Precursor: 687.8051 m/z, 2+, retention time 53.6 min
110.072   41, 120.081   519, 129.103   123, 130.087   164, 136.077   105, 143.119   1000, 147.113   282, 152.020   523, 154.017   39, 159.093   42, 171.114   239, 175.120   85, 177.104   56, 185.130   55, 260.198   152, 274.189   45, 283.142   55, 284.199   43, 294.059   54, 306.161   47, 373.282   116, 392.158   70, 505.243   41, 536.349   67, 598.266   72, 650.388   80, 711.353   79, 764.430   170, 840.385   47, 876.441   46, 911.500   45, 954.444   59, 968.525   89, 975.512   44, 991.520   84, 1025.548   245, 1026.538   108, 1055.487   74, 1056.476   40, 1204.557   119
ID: DGFTNELYEMR
Conf.: 0.99
Molecular formula: C59H87N15O21S; Mass error: +2.5 ppm; Intensity explained: 20%; Order taken from the database: D1-F3, Y8-E9
Fragment assignments: 175.120 (y1+), 306.161 (y2+), 598.266 (y4+), 711.353 (y5+), 840.385 (y6+), 954.444 (y7+), 1055.487 (y8+), 120.081 (F immonium), 136.077 (Y immonium)

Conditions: Digestion protease: trypsin. Precursor fragmentation: HCD.